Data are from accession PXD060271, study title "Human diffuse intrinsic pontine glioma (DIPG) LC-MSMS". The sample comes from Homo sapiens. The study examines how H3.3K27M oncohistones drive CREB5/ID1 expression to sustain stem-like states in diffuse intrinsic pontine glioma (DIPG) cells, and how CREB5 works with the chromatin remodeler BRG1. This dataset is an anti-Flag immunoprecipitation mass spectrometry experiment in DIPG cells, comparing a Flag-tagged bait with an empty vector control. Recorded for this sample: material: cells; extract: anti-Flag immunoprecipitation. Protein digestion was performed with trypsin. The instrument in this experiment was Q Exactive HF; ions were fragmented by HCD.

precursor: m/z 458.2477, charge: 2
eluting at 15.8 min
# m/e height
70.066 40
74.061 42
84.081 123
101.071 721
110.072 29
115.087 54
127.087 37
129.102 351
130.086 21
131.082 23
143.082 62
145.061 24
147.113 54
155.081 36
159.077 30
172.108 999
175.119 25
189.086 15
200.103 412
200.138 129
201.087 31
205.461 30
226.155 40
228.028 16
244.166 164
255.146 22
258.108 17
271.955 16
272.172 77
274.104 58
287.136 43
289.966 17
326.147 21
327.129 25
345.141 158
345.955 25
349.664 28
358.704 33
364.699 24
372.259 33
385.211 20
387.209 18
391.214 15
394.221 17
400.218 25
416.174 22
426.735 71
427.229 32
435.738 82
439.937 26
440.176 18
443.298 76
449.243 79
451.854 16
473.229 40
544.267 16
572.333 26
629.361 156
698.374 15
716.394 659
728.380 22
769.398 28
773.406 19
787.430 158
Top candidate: (+57.02)-AASGEAKPK (medium)
Measured neutral mass: 914.481 Da
Assignments: {"imm(P)": 70.07, "imm(K-NH3)": 84.08, "a1": 101.07, "y1-H2O": 129.10, "y1-NH3": 130.09, "internal AS-CO": 131.08, "internal SG": 145.06, "y1": 147.11, "internal AS": 159.08, "a2": 172.11, "b2": 200.10, "internal AK": 200.14, "internal EA": 201.09, "y2-H2O": 226.16, "y2": 244.17, "internal GEA": 258.11, "internal SGE": 274.10, "b3": 287.14, "b4-H2O": 326.15, "internal ASGE": 345.14, "y7²⁺": 358.70, "y3": 372.26, "y8-H2O²⁺": 385.21, "y8²⁺": 394.22, "y4": 443.30, "precursor-H2O²⁺": 449.24, "y6": 629.36, "y7": 716.39, "y8": 787.43}